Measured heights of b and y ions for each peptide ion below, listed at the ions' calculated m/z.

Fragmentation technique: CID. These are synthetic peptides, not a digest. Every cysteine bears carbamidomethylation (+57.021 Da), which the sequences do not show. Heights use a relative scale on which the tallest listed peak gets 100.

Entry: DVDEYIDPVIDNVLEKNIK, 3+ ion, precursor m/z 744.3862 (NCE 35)
1009.0280; 100% [y17^2]
805.4616; 52% [y14^2]
886.9933; 51% [y15^2]
951.5146; 19% [y16^2]
691.4061; 10% [y12^2]
622.2355; 7% [b5]
459.1722; 5% [b4]
330.1296; 3% [b3]
735.3196; 3% [b6]
215.1026; 1% [b2]
748.9196; 1% [y13^2]
957.5728; 1% [y8]
1072.5997; 1% [y9]
502.3347; 1% [y4]
850.3465; 1% [b7]
593.3455; 1% [y10^2]
1185.6837; 1% [y10]
1381.8049; 1% [y12]
374.2398; 1% [y3]
642.8797; 1% [y11^2]
479.2900; 1% [y8^2]
843.5298; 1% [y7]
631.3774; 1% [y5]
1159.5518; 1% [b10]
536.8035; 1% [y9^2]
1284.7522; 1% [y11]
1058.5623; 1% [y18^2]
260.1969; 1% [y2]
1274.5787; 1% [b11]
251.6710; 1% [y4^2]
1046.4677; 1% [b9]
422.2686; 1% [y7^2]
1496.8319; 1% [y13]

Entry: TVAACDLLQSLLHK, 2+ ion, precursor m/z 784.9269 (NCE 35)
684.8688; 100% [y12^2]
649.3503; 33% [y11^2]
597.3719; 29% [y5]
838.5145; 27% [y7]
1226.6561; 25% [y10]
725.4304; 24% [y6]
1066.6255; 21% [y9]
1368.7303; 18% [y12]
951.5986; 17% [y8]
1297.6932; 12% [y11]
613.8317; 10% [y10^2]
1422.7410; 9% [b13]
397.2558; 8% [y3]
510.3398; 7% [y4]
972.4819; 7% [b9]
284.1717; 5% [y2]
618.2552; 5% [b6]
731.3392; 5% [b7]
734.4030; 4% [y13^2]
1059.5139; 4% [b10]
272.1605; 4% [b3]
343.1976; 4% [b4]
844.4233; 3% [b8]
711.8741; 3% [b13^2]
1285.6820; 3% [b12]
1172.5980; 2% [b11]
503.2282; 2% [b5]
476.3029; 1% [y8^2]
419.7609; 1% [y7^2]

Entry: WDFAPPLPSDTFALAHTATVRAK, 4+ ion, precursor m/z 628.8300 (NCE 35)
843.4521; 100% [y16^2]
827.4086; 20% [b7]
520.2191; 12% [b4]
714.3246; 10% [b6]
617.2719; 10% [b5]
794.9257; 7% [y15^2]
302.1135; 7% [b2]
449.1819; 5% [b3]
948.5205; 5% [y18^2]
600.3318; 5% [y17^3]
569.8382; 5% [y11^2]
751.4097; 4% [y14^2]
997.0469; 4% [y19^2]
643.3724; 3% [y12^2]
693.8962; 3% [y13^2]
899.9941; 2% [y17^2]
776.0779; 2% [y22^3]
665.0337; 2% [y19^3]
534.3196; 2% [y10^2]
789.4025; 1% [b22^3]
574.3671; 1% [y5]
477.7776; 1% [y9^2]
462.9333; 1% [y13^3]
746.4519; 1% [y7]
442.2591; 1% [y8^2]
1032.5654; 1% [y20^2]
374.2510; 1% [y3]
530.2863; 1% [y15^3]
645.4042; 1% [y6]
632.6828; 1% [y18^3]
501.2756; 1% [y14^3]
429.2507; 1% [y12^3]
356.5489; 1% [y10^3]
934.4543; 1% [b17^2]
954.5479; 1% [y9]
473.3195; 1% [y4]
969.9729; 1% [b18^2]
1227.5681; 1% [b11]
192.1272; 1% [y5^3]
1126.5204; 1% [b10]
883.9305; 1% [b16^2]
380.2279; 1% [y11^3]
318.8542; 1% [y9^3]
1138.6691; 1% [y11]
323.2057; 1% [y6^2]
249.4888; 1% [y7^3]
1067.6320; 1% [y10]
1011.4935; 1% [b9]
1020.4967; 1% [b19^2]
295.1751; 1% [y8^3]
218.1499; 1% [y2]
237.1634; 1% [y4^2]
1374.6365; 1% [b12]
1106.0996; 1% [y21^2]
1386.7852; 1% [y13]

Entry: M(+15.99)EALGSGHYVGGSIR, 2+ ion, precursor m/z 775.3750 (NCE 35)
1089.5436; 100% [y11]
637.3360; 61% [y13^2]
489.2780; 56% [y5]
751.4097; 44% [y7]
945.4901; 38% [y9]
588.2611; 37% [b12^2]
588.3464; 37% [y6]
1032.5221; 31% [y10]
348.1224; 31% [b3]
1061.4720; 31% [b10]
1202.6277; 29% [y12]
888.4686; 26% [y8]
962.4036; 20% [b9]
601.8174; 15% [y12^2]
277.0853; 13% [b2]
799.3403; 13% [b8]
545.2755; 12% [y11^2]
1273.6648; 9% [y13]
461.2065; 8% [b4]
432.2565; 7% [y4]
701.8573; 5% [y14^2]
1375.6311; 4% [b14]
1118.4935; 4% [b11]
375.2350; 3% [y3]
605.2599; 2% [b6]
518.2279; 2% [b5]
288.2030; 2% [y2]
1262.5470; 2% [b13]
516.7647; 2% [y10^2]
1175.5150; 2% [b12]
473.2487; 2% [y9^2]
444.7379; 1% [y8^2]
662.2814; 1% [b7]
1402.7074; 1% [y14]
631.7772; 1% [b13^2]
531.2397; 1% [b10^2]
376.2085; 1% [y7^2]
400.1738; 1% [b8^2]
688.3192; 1% [b14^2]

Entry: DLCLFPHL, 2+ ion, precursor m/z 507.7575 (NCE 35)
393.7020; 100% [y6^2]
626.3661; 64% [y5]
389.1489; 58% [b3]
786.3967; 52% [y6]
366.2136; 35% [y3]
269.1608; 30% [y2]
649.3014; 24% [b5]
229.1183; 14% [b2]
513.2820; 10% [y4]
442.2102; 7% [b7^2]
502.2330; 5% [b4]
450.2440; 3% [y7^2]
883.4131; 3% [b7]
746.3542; 1% [b6]
257.1446; 1% [y4^2]
899.4808; 1% [y7]

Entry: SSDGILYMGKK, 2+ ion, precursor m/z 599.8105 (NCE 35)
739.4171; 100% [y6]
626.3331; 46% [y5]
455.2650; 44% [y8^2]
512.7784; 40% [y9^2]
909.5226; 30% [y8]
556.2944; 23% [y10^2]
573.2878; 20% [b6]
1024.5496; 17% [y9]
463.2697; 17% [y4]
460.2038; 11% [b5]
852.5012; 11% [y7]
347.1198; 8% [b4]
332.2292; 8% [y3]
1052.5081; 7% [b10]
736.3512; 5% [b7]
867.3917; 4% [b8]
290.0983; 4% [b3]
924.4131; 3% [b9]
175.0713; 2% [b2]
370.2122; 2% [y6^2]
426.7542; 2% [y7^2]
526.7577; 2% [b10^2]
275.2078; 1% [y2]
1111.5817; 1% [y10]

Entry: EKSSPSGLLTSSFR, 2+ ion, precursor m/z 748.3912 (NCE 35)
1064.5735; 100% [y10]
1238.6376; 59% [y12]
1151.6055; 30% [y11]
710.3832; 24% [y6]
683.8699; 23% [y13^2]
597.2991; 22% [y5]
880.4887; 16% [y8]
496.2514; 12% [y4]
967.5208; 10% [y9]
432.2089; 6% [b4]
345.1768; 6% [b3]
258.1448; 6% [b2]
823.4672; 6% [y7]
532.7904; 5% [y10^2]
409.2194; 5% [y3]
899.4833; 4% [b9]
576.3064; 3% [y11^2]
1000.5309; 3% [b10]
786.3992; 3% [b8]
322.1874; 2% [y2]
1321.6635; 2% [b13]
661.3353; 2% [b13^2]
616.2937; 1% [b6]
1087.5630; 1% [b11]
337.1612; 1% [b7^2]
673.3151; 1% [b7]
529.2617; 1% [b5]
1174.5950; 1% [b12]
544.2852; 1% [b11^2]
1366.7325; 1% [y13]
484.2640; 1% [y9^2]
450.2453; 1% [b9^2]
412.2372; 1% [y7^2]

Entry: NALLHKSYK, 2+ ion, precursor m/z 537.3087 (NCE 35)
775.4461; 100% [y6]
662.3621; 88% [y5]
299.1714; 79% [b3]
480.2873; 63% [y8^2]
525.3031; 57% [y4]
927.5047; 46% [b8]
444.7687; 43% [y7^2]
888.5302; 38% [y7]
397.2082; 36% [y3]
677.4093; 29% [b6]
412.2554; 23% [b4]
549.3143; 19% [b5]
186.0873; 18% [b2]
764.4413; 15% [b7]
388.2267; 13% [y6^2]
310.1761; 13% [y2]
464.2560; 12% [b8^2]
331.6847; 9% [y5^2]
275.1608; 8% [b5^2]
339.2083; 6% [b6^2]
263.1552; 3% [y4^2]
959.5673; 3% [y8]

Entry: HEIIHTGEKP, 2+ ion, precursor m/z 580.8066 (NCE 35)
523.2749; 100% [b9^2]
894.5043; 12% [y8]
459.2274; 11% [b8^2]
917.4476; 9% [b8]
267.1088; 7% [b2]
781.4203; 6% [y7]
630.3358; 5% [b5]
1023.5469; 4% [y9]
493.2769; 4% [b4]
668.3362; 4% [y6]
380.1928; 3% [b3]
531.2773; 3% [y5]
512.2771; 3% [y9^2]
1045.5425; 2% [b9]
731.3835; 2% [b6]
244.1656; 1% [y2]
788.4050; 1% [b7]
430.2296; 1% [y4]
366.1954; 1% [b6^2]
315.6715; 1% [b5^2]
266.1423; 1% [y5^2]
373.2082; 1% [y3]
391.2138; 1% [y7^2]
394.7061; 1% [b7^2]
334.6718; 1% [y6^2]

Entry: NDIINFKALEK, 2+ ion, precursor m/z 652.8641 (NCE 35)
538.3292; 100% [y9^2]
962.5670; 91% [y8]
849.4828; 81% [y7]
343.1612; 67% [b3]
735.4399; 22% [y6]
460.2766; 21% [y4]
595.8426; 15% [y10^2]
588.3715; 15% [y5]
230.0771; 15% [b2]
1158.6154; 14% [b10]
1075.6510; 12% [y9]
717.3566; 12% [b6]
1029.5728; 11% [b9]
456.2453; 7% [b4]
916.4887; 7% [b8]
481.7871; 6% [y8^2]
389.2395; 6% [y3]
570.2882; 6% [b5]
276.1554; 5% [y2]
425.2451; 2% [y7^2]
845.4516; 2% [b7]
579.8113; 1% [b10^2]
368.2236; 1% [y6^2]
1190.6780; 1% [y10]
423.2294; 1% [b7^2]

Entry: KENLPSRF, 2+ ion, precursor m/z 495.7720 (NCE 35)
506.2722; 100% [y4]
862.4418; 72% [y7]
733.3992; 68% [y6]
413.2325; 26% [b7^2]
619.3562; 19% [y5]
485.2718; 13% [b4]
825.4577; 11% [b7]
258.1448; 7% [b2]
166.0863; 7% [y1]
409.2194; 4% [y3]
372.1878; 3% [b3]
669.3566; 3% [b6]
431.7245; 3% [y7^2]
582.3246; 3% [b5]
322.1874; 2% [y2]
253.6397; 1% [y4^2]
310.1818; 1% [y5^2]
367.2032; 1% [y6^2]
243.1396; 1% [b4^2]
335.1819; 1% [b6^2]
291.6659; 1% [b5^2]

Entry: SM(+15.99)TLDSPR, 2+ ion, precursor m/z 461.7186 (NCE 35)
688.3624; 100% [y6]
235.0747; 38% [b2]
474.2307; 36% [y4]
359.2037; 27% [y3]
587.3148; 27% [y5]
564.2334; 17% [b5]
336.1224; 17% [b3]
272.1717; 12% [y2]
449.2065; 10% [b4]
418.2025; 3% [y7^2]
651.2654; 3% [b6]
175.1190; 1% [y1]
344.6848; 1% [y6^2]
748.3182; 1% [b7]
835.3978; 1% [y7]
294.1610; 1% [y5^2]